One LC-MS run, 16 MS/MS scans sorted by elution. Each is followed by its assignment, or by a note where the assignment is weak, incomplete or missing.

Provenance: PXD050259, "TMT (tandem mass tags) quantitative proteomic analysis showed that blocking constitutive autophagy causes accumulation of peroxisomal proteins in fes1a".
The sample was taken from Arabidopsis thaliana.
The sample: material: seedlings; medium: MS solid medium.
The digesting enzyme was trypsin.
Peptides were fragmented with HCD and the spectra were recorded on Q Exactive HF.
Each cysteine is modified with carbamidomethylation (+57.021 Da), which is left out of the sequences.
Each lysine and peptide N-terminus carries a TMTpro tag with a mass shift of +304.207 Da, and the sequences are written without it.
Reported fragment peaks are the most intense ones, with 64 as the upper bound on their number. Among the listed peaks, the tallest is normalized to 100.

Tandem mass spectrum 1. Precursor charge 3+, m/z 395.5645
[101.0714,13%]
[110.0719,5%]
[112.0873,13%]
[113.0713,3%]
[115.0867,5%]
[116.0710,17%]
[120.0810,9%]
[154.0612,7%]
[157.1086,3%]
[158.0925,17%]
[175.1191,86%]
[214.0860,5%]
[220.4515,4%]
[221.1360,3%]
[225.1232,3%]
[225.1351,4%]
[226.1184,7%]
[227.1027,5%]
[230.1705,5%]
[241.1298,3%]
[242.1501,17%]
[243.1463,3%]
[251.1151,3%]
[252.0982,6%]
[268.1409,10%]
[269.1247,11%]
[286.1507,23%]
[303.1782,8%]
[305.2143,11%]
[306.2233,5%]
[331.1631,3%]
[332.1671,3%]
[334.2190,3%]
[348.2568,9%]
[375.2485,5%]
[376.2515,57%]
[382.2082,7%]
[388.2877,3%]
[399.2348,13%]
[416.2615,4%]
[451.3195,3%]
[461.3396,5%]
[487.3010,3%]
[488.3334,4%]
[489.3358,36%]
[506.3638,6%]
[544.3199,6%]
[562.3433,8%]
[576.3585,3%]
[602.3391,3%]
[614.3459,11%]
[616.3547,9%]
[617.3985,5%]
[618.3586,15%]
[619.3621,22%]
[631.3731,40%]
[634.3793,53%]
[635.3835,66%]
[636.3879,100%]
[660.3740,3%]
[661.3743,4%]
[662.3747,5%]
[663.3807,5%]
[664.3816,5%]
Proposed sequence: no peptide assigned
Precursor neutral mass: 1183.672 Da

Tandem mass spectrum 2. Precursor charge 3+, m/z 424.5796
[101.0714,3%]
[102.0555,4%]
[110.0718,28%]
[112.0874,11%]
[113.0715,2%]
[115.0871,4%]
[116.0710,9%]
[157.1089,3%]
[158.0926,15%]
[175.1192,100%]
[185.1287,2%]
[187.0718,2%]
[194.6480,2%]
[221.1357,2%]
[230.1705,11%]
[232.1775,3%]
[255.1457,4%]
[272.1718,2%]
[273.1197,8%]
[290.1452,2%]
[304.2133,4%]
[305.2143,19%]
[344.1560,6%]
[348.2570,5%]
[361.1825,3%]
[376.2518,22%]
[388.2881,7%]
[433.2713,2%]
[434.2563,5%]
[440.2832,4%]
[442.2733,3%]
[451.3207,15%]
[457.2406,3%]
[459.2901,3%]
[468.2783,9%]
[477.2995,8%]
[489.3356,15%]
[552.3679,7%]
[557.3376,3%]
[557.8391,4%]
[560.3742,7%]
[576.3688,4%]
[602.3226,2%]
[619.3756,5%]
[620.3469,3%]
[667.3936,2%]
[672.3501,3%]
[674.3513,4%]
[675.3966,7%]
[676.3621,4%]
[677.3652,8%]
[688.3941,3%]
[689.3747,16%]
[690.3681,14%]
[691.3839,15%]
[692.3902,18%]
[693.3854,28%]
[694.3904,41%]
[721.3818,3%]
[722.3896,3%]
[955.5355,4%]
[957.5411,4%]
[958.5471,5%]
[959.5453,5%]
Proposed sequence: unidentified
Precursor neutral mass: 1270.717 Da

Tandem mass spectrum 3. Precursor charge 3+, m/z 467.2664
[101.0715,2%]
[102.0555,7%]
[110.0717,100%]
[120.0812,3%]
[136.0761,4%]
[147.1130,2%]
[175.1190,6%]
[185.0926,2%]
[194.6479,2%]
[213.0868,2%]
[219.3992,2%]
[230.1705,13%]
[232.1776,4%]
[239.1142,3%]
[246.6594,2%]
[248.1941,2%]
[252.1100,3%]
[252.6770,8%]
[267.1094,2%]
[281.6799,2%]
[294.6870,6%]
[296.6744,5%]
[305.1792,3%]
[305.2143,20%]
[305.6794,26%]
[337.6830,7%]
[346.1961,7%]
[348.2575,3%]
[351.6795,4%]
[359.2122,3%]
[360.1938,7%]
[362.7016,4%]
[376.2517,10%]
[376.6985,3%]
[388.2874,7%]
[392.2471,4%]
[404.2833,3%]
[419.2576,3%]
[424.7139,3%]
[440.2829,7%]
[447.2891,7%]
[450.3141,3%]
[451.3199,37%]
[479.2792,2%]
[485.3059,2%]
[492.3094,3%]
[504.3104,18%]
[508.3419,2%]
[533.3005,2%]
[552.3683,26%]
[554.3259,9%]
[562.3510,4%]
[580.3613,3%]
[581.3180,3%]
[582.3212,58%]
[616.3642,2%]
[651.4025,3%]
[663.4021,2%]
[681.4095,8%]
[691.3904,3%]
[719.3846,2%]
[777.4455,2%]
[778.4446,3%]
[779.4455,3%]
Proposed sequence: VGEEETK
Probability correct: 0.50
Precursor neutral mass: 1398.777 Da
Explained peaks: 451.32 (y_1) | 552.37 (y_2) | 681.41 (y_3) | 404.28 (b_1) | 719.38 (b_4) | 663.40 (y_3-H2O) | 562.35 (a_3) | 691.39 (a_4) | 102.06 (E immonium) | 305.21 (tag ion)

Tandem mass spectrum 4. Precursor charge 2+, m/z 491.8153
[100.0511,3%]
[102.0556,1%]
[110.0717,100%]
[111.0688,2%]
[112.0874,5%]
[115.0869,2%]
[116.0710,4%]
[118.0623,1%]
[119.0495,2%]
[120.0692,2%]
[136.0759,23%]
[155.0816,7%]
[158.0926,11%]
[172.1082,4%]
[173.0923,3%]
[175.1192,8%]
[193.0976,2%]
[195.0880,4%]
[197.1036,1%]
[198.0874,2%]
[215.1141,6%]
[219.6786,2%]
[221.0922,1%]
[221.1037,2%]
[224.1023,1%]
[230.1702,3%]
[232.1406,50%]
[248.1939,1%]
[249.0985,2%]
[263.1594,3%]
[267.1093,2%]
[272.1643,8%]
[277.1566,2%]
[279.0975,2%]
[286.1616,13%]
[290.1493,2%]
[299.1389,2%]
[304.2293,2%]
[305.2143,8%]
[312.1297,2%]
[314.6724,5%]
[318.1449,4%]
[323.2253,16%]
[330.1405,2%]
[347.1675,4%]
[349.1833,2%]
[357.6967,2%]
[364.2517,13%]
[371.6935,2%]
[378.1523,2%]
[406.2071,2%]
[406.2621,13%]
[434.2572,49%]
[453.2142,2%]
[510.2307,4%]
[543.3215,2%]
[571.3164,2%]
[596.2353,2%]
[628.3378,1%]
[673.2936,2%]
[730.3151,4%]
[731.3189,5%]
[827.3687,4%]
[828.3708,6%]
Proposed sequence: no peptide assigned
Precursor neutral mass: 981.616 Da

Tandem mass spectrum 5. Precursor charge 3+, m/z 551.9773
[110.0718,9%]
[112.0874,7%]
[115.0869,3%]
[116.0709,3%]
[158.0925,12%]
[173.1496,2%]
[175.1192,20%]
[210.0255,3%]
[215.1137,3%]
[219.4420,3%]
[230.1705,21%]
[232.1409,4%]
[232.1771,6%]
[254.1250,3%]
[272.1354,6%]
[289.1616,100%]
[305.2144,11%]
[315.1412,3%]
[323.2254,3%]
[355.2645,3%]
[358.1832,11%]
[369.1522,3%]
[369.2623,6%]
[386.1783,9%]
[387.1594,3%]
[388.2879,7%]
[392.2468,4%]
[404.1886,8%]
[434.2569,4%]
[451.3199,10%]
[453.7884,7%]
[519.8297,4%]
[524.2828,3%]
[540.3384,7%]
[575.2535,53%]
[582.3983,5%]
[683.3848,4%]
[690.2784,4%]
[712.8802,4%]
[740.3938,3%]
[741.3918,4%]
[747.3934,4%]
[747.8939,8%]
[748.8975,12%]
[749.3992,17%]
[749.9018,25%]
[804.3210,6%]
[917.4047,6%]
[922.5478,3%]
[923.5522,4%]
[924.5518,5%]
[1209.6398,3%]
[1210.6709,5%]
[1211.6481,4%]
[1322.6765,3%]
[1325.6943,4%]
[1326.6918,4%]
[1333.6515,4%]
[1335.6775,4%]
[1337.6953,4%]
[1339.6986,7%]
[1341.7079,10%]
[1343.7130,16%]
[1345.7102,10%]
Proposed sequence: KICHMSNR
Probability correct: 0.60
Precursor neutral mass: 1652.910 Da
Explained peaks: 175.12 (y_1) | 289.16 (y_2) | 254.13 (y_4++) | 804.32 (y_6) | 917.40 (y_7) | 369.26 (b_1++) | 683.38 (b_6++) | 740.39 (b_7++) | 158.09 (y_1-NH3) | 272.14 (y_2-NH3) | 358.18 (y_3-H2O) | 110.07 (H immonium) | 112.09 (R-NH3 immonium) | 305.21 (tag ion)

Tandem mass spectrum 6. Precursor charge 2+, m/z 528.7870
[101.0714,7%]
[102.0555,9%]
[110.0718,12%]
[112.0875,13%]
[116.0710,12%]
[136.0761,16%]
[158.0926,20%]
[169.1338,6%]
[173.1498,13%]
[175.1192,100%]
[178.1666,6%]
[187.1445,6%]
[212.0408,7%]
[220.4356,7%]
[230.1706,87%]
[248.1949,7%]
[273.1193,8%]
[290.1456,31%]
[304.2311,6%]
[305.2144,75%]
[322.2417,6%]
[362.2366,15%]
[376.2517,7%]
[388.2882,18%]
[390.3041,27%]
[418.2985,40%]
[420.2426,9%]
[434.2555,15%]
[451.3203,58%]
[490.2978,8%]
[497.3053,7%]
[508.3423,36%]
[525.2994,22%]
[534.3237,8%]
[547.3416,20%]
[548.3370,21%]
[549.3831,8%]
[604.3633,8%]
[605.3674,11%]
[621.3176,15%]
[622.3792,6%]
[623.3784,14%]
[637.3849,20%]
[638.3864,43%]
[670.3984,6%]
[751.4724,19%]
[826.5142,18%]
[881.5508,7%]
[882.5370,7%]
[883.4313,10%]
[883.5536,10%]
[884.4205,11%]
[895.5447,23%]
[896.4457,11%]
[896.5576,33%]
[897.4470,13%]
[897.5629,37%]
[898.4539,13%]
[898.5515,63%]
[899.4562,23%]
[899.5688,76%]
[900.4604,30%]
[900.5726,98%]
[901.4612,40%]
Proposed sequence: unassigned
Precursor neutral mass: 1055.559 Da

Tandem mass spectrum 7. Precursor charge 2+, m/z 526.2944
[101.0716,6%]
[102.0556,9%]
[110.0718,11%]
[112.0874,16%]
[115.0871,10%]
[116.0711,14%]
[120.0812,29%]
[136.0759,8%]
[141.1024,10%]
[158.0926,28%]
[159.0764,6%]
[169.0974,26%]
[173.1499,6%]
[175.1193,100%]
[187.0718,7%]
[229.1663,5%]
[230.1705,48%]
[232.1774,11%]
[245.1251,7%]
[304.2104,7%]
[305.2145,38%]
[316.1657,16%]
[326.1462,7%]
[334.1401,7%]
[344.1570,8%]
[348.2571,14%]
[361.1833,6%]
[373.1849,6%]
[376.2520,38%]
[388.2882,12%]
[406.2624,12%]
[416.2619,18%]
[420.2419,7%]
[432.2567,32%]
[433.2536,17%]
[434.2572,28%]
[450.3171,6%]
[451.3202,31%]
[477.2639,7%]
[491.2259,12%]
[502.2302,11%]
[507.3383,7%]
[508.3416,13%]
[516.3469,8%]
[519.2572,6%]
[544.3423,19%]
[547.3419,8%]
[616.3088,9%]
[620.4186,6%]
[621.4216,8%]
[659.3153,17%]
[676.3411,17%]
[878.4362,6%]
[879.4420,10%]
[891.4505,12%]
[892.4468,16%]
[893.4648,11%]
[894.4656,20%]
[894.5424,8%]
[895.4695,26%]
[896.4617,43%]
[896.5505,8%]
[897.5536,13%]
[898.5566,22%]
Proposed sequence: APAFGER
Probability correct: 0.55
Precursor neutral mass: 1050.574 Da
Explained peaks: 175.12 (y_1) | 361.18 (y_3) | 676.34 (y_6) | 376.25 (b_1) | 544.34 (b_3) | 158.09 (y_1-NH3) | 344.16 (y_3-NH3) | 491.23 (y_4-NH3) | 659.32 (y_6-NH3) | 348.26 (a_1) | 516.35 (a_3) | 316.17 (internal-PAF) | 334.14 (internal-FGE) | 373.18 (internal-PAFG) | 502.23 (internal-PAFGE) | 102.06 (E immonium) | 112.09 (R-NH3 immonium) | 120.08 (F immonium) | 305.21 (tag ion)

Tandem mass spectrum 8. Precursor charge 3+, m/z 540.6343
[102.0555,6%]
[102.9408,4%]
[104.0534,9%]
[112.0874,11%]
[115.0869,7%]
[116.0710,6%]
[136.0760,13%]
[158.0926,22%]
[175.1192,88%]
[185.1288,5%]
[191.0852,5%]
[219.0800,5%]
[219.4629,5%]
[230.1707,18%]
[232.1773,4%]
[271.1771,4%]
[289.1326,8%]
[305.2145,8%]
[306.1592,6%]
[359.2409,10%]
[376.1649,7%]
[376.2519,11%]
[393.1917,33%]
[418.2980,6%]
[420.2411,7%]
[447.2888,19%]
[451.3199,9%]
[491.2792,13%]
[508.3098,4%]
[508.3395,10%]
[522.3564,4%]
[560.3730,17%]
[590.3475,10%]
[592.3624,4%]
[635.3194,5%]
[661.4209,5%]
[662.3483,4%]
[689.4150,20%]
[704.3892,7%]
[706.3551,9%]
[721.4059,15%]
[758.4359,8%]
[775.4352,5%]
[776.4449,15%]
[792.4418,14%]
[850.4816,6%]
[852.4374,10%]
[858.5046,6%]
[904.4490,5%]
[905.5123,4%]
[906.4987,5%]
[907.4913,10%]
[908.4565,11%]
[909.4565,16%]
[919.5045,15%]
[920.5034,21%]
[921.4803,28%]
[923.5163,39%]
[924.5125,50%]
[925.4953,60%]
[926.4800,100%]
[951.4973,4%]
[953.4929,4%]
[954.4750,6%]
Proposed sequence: DAVNASSYGK
Probability correct: 0.90
Calculated monoisotopic mass: 1618.8812 Da
Precursor neutral mass: 1618.881 Da
Explained peaks: 451.32 (y_1) | 508.34 (y_2) | 758.44 (y_4) | 420.24 (b_1) | 491.28 (b_2) | 590.35 (b_3) | 704.39 (b_4) | 136.08 (Y immonium) | 305.21 (tag ion)

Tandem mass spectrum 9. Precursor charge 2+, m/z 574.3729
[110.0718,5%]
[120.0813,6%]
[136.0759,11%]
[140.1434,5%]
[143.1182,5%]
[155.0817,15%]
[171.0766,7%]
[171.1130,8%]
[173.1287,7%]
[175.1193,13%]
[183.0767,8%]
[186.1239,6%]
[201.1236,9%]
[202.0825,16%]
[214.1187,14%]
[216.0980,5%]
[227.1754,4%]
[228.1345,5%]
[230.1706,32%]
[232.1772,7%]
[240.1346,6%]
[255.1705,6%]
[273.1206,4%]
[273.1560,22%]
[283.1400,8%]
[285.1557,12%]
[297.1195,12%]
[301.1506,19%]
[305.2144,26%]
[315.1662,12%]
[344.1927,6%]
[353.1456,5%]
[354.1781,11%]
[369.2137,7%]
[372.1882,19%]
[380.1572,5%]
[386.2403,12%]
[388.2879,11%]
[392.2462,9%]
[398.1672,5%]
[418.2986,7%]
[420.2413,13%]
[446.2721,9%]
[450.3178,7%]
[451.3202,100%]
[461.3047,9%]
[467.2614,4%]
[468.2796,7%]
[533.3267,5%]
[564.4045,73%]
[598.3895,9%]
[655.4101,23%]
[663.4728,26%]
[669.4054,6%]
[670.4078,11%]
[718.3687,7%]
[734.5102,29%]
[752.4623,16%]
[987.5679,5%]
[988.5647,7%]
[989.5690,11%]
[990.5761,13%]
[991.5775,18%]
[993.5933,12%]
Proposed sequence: not identified
Precursor neutral mass: 1146.731 Da

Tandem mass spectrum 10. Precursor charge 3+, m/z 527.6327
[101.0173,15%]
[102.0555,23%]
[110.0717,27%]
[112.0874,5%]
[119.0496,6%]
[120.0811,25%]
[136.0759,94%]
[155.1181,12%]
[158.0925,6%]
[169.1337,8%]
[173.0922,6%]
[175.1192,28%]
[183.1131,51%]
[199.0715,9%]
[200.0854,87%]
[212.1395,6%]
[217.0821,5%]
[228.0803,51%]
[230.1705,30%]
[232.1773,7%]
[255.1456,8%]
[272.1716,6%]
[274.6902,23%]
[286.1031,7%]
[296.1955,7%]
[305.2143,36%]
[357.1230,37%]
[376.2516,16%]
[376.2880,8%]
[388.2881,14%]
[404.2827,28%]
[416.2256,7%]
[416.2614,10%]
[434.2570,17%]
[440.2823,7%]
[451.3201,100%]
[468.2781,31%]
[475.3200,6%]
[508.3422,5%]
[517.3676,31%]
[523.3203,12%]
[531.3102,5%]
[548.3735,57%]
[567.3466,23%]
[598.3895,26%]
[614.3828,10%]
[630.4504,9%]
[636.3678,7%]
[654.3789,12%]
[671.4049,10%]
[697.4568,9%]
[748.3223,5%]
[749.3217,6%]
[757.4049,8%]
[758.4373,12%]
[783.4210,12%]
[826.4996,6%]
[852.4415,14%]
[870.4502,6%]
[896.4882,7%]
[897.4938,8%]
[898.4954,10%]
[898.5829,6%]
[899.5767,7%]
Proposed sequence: YVSESYPK
Probability correct: 0.95
Calculated monoisotopic mass: 1579.8743 Da
Precursor neutral mass: 1579.876 Da
Explained peaks: 451.32 (y_1) | 548.37 (y_2) | 274.69 (y_2++) | 468.28 (b_1) | 567.35 (b_2) | 654.38 (b_3) | 783.42 (b_4) | 870.45 (b_5) | 636.37 (b_3-H2O) | 852.44 (b_5-H2O) | 440.28 (a_1) | 102.06 (E immonium) | 136.08 (Y immonium) | 305.21 (tag ion)

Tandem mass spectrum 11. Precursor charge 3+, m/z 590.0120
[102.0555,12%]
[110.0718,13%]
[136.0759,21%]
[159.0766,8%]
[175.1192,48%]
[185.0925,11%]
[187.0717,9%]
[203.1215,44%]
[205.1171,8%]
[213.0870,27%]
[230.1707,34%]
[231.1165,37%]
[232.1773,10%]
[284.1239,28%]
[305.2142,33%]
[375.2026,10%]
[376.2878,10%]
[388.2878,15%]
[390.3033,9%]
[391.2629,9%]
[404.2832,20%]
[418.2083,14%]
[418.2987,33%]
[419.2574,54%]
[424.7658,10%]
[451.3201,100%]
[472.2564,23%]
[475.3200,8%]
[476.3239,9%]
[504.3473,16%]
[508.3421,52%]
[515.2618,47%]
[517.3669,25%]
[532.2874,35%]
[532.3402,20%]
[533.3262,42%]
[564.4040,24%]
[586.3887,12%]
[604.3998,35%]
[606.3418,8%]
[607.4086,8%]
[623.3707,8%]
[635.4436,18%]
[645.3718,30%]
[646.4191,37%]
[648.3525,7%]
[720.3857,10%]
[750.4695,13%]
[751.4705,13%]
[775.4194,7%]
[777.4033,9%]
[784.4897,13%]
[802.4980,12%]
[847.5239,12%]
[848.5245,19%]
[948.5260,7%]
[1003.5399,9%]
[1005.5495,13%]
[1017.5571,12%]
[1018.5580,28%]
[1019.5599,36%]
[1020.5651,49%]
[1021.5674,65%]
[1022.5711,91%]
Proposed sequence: no reliable match
Precursor neutral mass: 1767.014 Da

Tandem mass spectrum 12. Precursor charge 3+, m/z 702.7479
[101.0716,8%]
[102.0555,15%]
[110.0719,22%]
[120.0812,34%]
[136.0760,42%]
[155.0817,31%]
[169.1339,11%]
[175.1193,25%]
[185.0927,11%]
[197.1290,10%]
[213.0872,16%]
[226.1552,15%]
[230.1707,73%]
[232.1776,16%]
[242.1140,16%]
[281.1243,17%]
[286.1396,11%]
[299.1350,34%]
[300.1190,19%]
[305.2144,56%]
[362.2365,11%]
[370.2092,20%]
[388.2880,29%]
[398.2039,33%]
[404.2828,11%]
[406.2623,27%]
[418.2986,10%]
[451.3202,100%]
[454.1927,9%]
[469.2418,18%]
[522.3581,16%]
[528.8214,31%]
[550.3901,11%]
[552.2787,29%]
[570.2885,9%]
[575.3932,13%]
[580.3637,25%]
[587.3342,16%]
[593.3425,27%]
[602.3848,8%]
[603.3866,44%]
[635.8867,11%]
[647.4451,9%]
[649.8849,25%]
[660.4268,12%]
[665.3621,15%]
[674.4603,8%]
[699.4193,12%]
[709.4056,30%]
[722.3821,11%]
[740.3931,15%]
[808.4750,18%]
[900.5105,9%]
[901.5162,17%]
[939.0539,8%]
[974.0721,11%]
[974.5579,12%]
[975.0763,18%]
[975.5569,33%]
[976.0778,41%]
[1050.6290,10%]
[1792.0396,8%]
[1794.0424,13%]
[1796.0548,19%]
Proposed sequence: GKFDELVEEK
Probability correct: 0.98
Calculated monoisotopic mass: 2105.2190 Da
Precursor neutral mass: 2105.222 Da
Explained peaks: 451.32 (y_1) | 580.36 (y_2) | 709.41 (y_3) | 808.48 (y_4) | 362.24 (b_1) | 528.82 (b_4++) | 593.34 (b_5++) | 649.88 (b_6++) | 699.42 (b_7++) | 102.06 (E immonium) | 120.08 (F immonium) | 305.21 (tag ion)

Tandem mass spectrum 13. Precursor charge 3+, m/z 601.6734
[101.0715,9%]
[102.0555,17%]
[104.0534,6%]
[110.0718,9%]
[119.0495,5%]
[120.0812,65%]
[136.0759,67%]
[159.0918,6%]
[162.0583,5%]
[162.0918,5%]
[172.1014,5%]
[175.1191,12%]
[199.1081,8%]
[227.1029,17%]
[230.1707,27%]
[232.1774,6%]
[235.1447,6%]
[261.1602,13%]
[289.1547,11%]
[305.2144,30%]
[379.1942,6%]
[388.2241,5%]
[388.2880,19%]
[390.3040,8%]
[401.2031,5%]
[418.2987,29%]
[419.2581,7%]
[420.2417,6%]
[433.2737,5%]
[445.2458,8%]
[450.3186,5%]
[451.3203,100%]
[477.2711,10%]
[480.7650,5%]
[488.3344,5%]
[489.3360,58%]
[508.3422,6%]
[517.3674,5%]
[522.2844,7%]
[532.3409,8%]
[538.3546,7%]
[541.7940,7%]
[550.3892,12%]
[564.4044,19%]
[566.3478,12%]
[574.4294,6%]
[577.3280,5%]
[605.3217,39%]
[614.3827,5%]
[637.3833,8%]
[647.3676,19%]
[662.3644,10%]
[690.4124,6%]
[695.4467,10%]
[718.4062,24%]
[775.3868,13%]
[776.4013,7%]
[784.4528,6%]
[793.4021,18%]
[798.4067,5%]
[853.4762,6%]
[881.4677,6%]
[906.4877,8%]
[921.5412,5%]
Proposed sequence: QGDTSILFADK
Probability correct: 0.90
Calculated monoisotopic mass: 1802.0071 Da
Precursor neutral mass: 1801.998 Da
Explained peaks: 451.32 (y_1) | 566.35 (y_2) | 637.38 (y_3) | 784.45 (y_4) | 433.27 (b_1) | 605.32 (b_3) | 793.40 (b_5) | 906.49 (b_6) | 775.39 (b_5-H2O) | 577.33 (a_3) | 101.07 (Q immonium) | 120.08 (F immonium) | 305.21 (tag ion)
Likely also present: DGQLYPEMIK (3+), giving 564.40 (y_2) | 695.45 (y_3) | 718.41 (b_4) | 881.47 (b_5) | 921.54 (y_5)

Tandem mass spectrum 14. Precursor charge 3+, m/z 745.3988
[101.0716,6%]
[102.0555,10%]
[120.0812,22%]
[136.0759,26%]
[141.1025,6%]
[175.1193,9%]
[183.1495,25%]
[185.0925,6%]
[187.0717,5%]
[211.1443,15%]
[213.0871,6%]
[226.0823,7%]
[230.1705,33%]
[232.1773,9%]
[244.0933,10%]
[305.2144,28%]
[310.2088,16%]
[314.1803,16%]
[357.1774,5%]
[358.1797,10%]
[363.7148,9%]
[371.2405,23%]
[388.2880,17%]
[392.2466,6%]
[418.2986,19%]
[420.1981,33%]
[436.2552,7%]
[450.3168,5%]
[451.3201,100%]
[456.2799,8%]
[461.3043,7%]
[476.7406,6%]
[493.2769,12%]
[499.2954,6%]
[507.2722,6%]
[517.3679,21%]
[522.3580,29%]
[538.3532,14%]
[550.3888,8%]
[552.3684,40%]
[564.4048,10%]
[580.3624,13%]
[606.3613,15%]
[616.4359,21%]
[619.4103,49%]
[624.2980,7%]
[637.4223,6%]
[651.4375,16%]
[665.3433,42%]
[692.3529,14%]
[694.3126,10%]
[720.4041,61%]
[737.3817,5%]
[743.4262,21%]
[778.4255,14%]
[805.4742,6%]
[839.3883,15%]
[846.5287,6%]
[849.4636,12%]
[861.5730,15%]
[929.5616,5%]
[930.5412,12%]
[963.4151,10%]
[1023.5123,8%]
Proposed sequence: GHQVVEDGYEFFAK
Probability correct: 0.40
Precursor neutral mass: 2233.175 Da
Explained peaks: 451.32 (y_1) | 522.36 (y_2) | 499.30 (b_2) | 314.18 (b_3++) | 363.71 (b_4++) | 101.07 (Q immonium) | 102.06 (E immonium) | 120.08 (F immonium) | 136.08 (Y immonium) | 305.21 (tag ion)

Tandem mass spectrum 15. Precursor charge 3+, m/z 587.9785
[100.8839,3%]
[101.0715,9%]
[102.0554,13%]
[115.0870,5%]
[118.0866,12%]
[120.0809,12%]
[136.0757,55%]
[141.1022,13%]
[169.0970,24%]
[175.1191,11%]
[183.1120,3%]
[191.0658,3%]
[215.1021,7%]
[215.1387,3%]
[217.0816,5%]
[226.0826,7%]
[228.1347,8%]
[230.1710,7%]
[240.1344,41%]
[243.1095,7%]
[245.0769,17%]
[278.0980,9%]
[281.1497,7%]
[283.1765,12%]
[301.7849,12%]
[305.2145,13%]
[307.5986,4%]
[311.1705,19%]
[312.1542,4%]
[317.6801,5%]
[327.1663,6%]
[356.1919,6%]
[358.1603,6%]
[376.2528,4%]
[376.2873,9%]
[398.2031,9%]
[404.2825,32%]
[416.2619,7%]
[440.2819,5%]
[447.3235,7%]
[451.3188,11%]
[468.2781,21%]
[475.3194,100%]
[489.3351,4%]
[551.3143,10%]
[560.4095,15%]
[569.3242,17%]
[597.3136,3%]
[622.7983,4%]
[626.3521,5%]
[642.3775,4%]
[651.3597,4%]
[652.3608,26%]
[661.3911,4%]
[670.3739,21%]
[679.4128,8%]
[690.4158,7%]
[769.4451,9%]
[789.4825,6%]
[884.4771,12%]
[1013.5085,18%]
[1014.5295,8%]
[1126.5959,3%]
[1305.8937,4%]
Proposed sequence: YTTVDEILNQYV
Probability correct: 0.99
Calculated monoisotopic mass: 1760.9157 Da
Precursor neutral mass: 1760.914 Da
Explained peaks: 118.09 (y_1) | 281.15 (y_2) | 468.28 (b_1) | 569.32 (b_2) | 670.37 (b_3) | 769.45 (b_4) | 884.48 (b_5) | 1013.51 (b_6) | 1126.60 (b_7) | 551.31 (b_2-H2O) | 652.36 (b_3-H2O) | 440.28 (a_1) | 642.38 (a_3) | 356.19 (internal-LNQ) | 358.16 (internal-DEI) | 101.07 (Q immonium) | 102.06 (E immonium) | 136.08 (Y immonium) | 305.21 (tag ion)

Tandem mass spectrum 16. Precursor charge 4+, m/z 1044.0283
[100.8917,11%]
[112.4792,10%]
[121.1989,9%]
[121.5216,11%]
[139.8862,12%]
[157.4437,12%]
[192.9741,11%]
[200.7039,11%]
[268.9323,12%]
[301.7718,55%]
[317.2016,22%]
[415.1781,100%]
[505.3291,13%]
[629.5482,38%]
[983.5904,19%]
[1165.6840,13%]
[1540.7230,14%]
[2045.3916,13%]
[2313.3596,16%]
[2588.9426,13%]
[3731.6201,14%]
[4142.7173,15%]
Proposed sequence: unidentified
Precursor neutral mass: 4172.084 Da